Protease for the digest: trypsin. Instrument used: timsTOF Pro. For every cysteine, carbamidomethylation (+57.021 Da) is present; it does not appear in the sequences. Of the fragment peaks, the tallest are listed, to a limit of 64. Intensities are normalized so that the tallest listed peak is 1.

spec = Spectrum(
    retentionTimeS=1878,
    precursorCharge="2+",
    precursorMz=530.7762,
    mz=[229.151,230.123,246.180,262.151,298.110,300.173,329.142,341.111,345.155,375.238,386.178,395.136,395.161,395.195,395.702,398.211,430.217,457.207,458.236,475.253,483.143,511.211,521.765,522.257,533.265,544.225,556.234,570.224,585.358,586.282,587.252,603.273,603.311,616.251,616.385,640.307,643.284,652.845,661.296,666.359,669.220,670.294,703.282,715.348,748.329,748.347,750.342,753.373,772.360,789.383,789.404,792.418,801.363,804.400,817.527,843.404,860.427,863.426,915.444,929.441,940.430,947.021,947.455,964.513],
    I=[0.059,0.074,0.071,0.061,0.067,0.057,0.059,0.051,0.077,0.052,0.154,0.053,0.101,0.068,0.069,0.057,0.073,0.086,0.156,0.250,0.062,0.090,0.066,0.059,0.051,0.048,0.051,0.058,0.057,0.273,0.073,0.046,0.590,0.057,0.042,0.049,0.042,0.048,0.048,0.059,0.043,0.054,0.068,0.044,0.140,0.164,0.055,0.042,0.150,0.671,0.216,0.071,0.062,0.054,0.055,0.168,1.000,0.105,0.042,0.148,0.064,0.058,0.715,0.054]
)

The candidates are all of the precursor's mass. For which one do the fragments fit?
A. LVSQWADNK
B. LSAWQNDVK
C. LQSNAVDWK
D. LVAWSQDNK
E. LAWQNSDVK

Result: B, LSAWQNDVK. For the b and y ions, the match counts are 1 for A, 8 for B, 1 for C, 1 for D and 2 for E.

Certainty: 0.99
Peak annotations: 246.180 y2; 475.253 y4; 603.311 y5; 789.383 y6; 395.195 y6^2; 860.427 y7; 947.455 y8; 458.236 b4; 229.151 y2-NH3; 586.282 y5-NH3; 772.360 y6-NH3; 843.404 y7-NH3; 929.441 y8-H2O; 521.765 prec-H2O^2; 522.257 prec-NH3^2; 329.142 NDV internal; 345.155 SAW internal; 386.178 AWQ internal